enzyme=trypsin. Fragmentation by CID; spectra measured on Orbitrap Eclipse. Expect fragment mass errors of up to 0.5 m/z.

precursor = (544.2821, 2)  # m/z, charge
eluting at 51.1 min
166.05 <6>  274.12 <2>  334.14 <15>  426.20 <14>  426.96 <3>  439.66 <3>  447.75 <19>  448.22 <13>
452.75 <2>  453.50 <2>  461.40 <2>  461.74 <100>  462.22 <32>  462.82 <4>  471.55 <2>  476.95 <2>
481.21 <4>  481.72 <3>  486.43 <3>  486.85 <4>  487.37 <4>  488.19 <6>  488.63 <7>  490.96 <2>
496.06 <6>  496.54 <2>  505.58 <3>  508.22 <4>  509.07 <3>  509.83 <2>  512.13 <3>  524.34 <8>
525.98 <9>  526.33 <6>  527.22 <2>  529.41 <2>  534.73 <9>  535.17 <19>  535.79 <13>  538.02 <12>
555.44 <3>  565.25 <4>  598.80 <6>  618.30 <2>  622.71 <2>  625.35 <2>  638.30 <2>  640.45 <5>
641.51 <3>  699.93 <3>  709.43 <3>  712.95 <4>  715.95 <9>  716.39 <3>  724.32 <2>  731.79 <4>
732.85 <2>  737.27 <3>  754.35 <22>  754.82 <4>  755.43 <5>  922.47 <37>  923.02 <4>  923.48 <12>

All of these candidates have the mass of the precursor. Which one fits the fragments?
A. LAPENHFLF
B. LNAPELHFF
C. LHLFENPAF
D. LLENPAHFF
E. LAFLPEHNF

Answer: C
Matching the b and y ions to the spectrum gives 5 for A, 5 for B, 10 for C, 6 for D and 4 for E.

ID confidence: 99%
Explained peaks: 166.05 y1 | 334.14 y3 | 448.22 y4 | 724.32 y6 | 640.45 b5 | 754.35 b6 | 426.20 b7 2+ | 922.47 b8 | 461.74 b8 2+ | 737.27 b6-NH3 | 535.17 precursor-H2O 2+ | 641.51 b5 M+1